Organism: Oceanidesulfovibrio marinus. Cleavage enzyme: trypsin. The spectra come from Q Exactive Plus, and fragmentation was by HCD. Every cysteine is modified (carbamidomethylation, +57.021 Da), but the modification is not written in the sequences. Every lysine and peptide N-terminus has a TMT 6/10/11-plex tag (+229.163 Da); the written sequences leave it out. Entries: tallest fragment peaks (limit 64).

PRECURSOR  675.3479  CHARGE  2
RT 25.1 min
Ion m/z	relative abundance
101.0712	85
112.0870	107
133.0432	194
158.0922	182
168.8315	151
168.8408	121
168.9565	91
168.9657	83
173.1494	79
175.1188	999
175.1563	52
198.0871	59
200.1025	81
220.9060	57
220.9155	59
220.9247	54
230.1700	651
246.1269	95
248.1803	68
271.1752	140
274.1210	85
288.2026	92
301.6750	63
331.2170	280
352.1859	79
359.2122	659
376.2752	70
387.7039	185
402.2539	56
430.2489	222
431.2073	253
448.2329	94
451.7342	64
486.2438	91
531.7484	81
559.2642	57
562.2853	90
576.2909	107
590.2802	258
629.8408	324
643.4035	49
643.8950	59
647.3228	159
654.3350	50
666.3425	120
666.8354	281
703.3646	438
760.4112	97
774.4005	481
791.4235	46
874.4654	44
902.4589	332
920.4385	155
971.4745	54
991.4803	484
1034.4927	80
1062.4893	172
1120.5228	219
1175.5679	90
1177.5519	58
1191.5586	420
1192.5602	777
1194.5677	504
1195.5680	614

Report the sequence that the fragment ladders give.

Precursor record: m/z 675.3479 | charge 2+ | neutral mass 1348.681 Da.

The y series goes from the C-terminus, and its starting value is water plus a proton (19.018):
y1 175.1188: +156.1010 = R
y2 288.2026: +113.0838 = L/I
y3 448.2329: +160.0303 = C(+57.02)
y4 576.2909: +128.0580 = Q
y5 647.3228: +71.0319 = A
y6 760.4112: +113.0884 = L/I
y7 920.4385: +160.0273 = C(+57.02)
y8 991.4803: +71.0418 = A
Interval from the last y ion to the full peptide (MH+): 358.21 = E with the terminal +229.16

b series | from N-terminus | start H+ (1.007):
b1 359.2122: +358.2049 = E with the terminal +229.16
b2 430.2489: +71.0367 = A
b3 590.2802: +160.0313 = C(+57.02)
b4 703.3646: +113.0844 = L/I
b5 774.4005: +71.0359 = A
b6 902.4589: +128.0584 = Q
b7 1062.4893: +160.0304 = C(+57.02)
b8 1175.5679: +113.0786 = L/I
Whole peptide (MH+, less water) minus the last b ion: 156.11 = R

Peptide: EACLAQCLR | calculated mass: 1348.679 Da. The steps do not tell L from I, so the letters chosen there are not shown by the ladders.

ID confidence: secure
Fragment annotation: 101.0712 = immonium Q, 112.0870 = immonium R-NH3, 133.0432 = immonium C(cam), 158.0922 = y1-NH3+, 175.1188 = y1+, 200.1025 = internal AQ, 230.1700 = tag ion, 246.1269 = internal CL-CO, 271.1752 = y2-NH3+, 274.1210 = internal CL, 288.2026 = y2+, 331.2170 = a1+, 359.2122 = b1+, 402.2539 = a2+, 430.2489 = b2+, 431.2073 = y3-NH3+, 448.2329 = y3+, 559.2642 = y4-NH3+, 562.2853 = a3+, 576.2909 = y4+, 590.2802 = b3+, 647.3228 = y5+, 666.3425 = parent-H2O++, 666.8354 = parent-NH3++, 703.3646 = b4+, 760.4112 = y6+, 774.4005 = b5+, 874.4654 = a6+, 902.4589 = b6+, 920.4385 = y7+, 991.4803 = y8+, 1034.4927 = a7+, 1062.4893 = b7+, 1175.5679 = b8+